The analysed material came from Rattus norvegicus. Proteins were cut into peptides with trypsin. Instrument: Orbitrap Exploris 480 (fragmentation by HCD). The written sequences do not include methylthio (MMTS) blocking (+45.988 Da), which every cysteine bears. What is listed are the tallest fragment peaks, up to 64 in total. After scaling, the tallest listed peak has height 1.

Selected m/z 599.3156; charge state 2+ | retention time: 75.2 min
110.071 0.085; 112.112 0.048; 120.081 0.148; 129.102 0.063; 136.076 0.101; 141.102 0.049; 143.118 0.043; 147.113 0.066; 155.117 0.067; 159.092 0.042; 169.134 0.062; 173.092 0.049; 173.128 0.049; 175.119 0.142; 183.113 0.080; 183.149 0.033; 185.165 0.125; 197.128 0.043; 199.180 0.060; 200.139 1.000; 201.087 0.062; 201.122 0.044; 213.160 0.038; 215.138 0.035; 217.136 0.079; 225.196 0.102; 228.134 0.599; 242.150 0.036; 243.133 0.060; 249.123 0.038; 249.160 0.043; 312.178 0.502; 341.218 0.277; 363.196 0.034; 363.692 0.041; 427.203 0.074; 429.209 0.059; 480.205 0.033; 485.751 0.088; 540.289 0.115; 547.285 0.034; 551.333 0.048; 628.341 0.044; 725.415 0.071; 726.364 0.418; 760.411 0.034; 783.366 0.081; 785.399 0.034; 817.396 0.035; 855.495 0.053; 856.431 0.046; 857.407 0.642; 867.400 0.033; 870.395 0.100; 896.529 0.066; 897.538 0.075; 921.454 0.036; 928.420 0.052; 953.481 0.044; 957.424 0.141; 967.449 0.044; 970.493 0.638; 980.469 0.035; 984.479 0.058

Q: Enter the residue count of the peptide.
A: Residues: 9.

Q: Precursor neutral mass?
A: By the relation M = (m/z − 1.00728) × 2, M is 1196.617 Da.

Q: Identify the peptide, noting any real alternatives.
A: NIIMWLDHR (almost certain)

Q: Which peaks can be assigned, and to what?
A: 200.139 [a2], 857.407 [y6], 970.493 [y7], 228.134 [b2], 312.178 [y2], 726.364 [y5], 341.218 [b3], 175.119 [y1], 540.289 [y4], 485.751 [y7++], 110.071 [imm. H], 427.203 [y3], 429.209 [y6++], 159.092 [imm. W], 363.692 [y5++]